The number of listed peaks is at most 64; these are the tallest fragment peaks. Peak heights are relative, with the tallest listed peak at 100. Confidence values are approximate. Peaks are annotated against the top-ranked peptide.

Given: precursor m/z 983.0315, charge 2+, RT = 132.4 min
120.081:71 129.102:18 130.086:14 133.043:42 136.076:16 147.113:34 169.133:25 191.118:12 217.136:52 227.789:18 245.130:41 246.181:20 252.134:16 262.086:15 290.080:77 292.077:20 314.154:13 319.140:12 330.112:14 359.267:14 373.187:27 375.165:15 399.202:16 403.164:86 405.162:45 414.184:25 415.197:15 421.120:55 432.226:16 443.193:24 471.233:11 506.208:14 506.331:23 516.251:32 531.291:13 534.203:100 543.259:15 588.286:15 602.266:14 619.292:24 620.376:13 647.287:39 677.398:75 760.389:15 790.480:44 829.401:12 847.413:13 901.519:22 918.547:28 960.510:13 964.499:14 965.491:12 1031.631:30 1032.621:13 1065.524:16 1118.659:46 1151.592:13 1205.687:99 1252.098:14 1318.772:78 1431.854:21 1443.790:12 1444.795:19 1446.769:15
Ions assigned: 120.081 is F immonium, 129.102 is y1-H2O, 130.086 is y1-NH3, 133.043 is C(cam) immonium, 147.113 is y1, 217.136 is a2, 245.130 is b2, 246.181 is y2, 262.086 is int. C(cam)E-CO, 290.080 is int. C(cam)E, 292.077 is int. MC(cam), 319.140 is int. GNF, 359.267 is y3, 403.164 is int. C(cam)EI, 405.162 is b3, 421.120 is int. MC(cam)E, 432.226 is int. IGNF, 506.208 is a4, 506.331 is y4, 516.251 is int. C(cam)EIL, 534.203 is b4, 619.292 is a5, 620.376 is y5, 647.287 is b5, 677.398 is y6, 790.480 is y7, 829.401 is b7-H2O, 847.413 is b7, 901.519 is y8-NH3, 918.547 is y8, 1031.631 is y9, 1118.659 is y10, 1205.687 is y11, 1318.772 is y12, 1431.854 is y13
Call: IMC(cam)EILSSLQIGNFLVK 99%
PTMs: carbamidomethylation on C3
Chemical formula: C88H149N21O25S2
Theoretical neutral mass: 1964.0475 Da
Intensity explained: 75%
Backbone bonds with an ion: 15 of 16
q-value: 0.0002
Protein: Histidine--tRNA ligase, cytoplasmic (Hars1, Q61035)
Protein positions: 194-210
Precursor neutral mass: 1964.048 Da

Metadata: The analysed material came from Mus musculus. The study asks how changes in global protein synthesis rates alter protein degradation and dilution rates in mammalian cells. It combines live-cell imaging and modelling with label-free proteomics of mouse fibroblasts (NIH/3T3) and mouse embryonic stem cells (CGR8) treated with cycloheximide or DMSO vehicle. Protein digestion was performed with trypsin. Acquired on Orbitrap Exploris 480 with HCD.